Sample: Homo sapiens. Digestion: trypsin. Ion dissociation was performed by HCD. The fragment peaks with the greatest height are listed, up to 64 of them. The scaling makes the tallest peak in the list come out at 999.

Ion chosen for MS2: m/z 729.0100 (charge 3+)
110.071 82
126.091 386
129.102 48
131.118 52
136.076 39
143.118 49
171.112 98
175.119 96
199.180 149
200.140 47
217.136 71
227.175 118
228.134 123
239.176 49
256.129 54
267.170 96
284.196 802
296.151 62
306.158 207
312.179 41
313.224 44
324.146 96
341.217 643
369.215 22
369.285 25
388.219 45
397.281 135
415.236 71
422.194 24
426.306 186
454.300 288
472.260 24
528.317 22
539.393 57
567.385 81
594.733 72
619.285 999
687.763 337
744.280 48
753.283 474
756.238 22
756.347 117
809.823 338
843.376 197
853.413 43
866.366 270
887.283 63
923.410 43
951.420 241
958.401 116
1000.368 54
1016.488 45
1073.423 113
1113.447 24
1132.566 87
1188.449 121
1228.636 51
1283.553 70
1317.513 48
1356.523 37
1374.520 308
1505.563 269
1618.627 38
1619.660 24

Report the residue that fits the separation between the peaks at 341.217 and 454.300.
The interval measures 113.083 and matches leucine or isoleucine (L/I), residue mass 113.084.

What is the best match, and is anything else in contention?
[Acetyl]-LKGIIIMGEDDDSHPSEMR, 0.90 or LK[Acetyl]GIIIMGEDDDSHPSEMR, 0.05

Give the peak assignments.
110.071: immonium H | 171.112: b3++ | 175.119: y1 | 199.180: internal II-CO | 227.175: internal II | 267.170: b2-NH3 | 284.196: b2 | 306.158: y2 | 313.224: a3 | 341.217: b3 | 397.281: internal GIII | 415.236: internal IIMG | 422.194: y7++ | 426.306: a4 | 454.300: b4 | 539.393: a5 | 567.385: b5 | 594.733: y10++ | 619.285: y5 | 687.763: y12++ | 744.280: y13-H2O++ | 753.283: y13++ | 756.347: y6 | 809.823: y14++ | 843.376: y7 | 866.366: y15++ | 951.420: y17++ | 958.401: y8 | 1073.423: y9 | 1188.449: y10 | 1374.520: y12 | 1505.563: y13